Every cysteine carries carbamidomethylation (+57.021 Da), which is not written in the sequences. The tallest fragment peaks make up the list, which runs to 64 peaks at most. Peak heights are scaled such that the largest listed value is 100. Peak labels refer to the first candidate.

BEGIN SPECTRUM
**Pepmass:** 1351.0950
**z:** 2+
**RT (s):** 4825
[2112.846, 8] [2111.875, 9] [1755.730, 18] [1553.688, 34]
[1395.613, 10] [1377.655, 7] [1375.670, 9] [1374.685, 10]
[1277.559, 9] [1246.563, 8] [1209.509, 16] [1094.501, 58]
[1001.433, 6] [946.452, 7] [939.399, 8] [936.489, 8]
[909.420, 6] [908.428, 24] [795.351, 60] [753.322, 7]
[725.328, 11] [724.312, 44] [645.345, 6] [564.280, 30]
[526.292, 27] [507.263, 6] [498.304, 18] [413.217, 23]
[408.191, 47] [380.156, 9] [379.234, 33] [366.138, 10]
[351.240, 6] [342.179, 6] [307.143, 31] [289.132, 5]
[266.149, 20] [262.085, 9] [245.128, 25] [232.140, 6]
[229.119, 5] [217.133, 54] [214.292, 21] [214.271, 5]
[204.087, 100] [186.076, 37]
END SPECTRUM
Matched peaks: 307.143: y_2; 408.191: y_3; 507.263: y_4; 564.280: y_5; 724.312: y_6; 795.351: y_7; 908.428: y_8; 1094.501: y_10; 1209.509: y_11; 1395.613: y_12; 1553.688: y_14; 1755.730: y_16; 1277.559: y_23(2+); 245.128: b_2; 342.179: b_3; 413.217: b_4; 946.452: b_8; 289.132: y_2-18; 2111.875: y_19-64; 217.133: a_2; 262.085: internal-TC; 266.149: internal-PPA; 379.234: internal-PPAI
Assignment: FPPAIM[Oxidation]CLSDGTWDGEIACGVTCK
Confidence: 0.99
Runners-up: -
Mods: oxidation on M6
Monoisotopic mass: 2700.1692 Da
Measured neutral mass: 2700.175 Da

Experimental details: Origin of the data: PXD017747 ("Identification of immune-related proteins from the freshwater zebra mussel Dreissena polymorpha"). Sample: Dreissena polymorpha. The protease used was trypsin. Spectrometer: Q Exactive HF.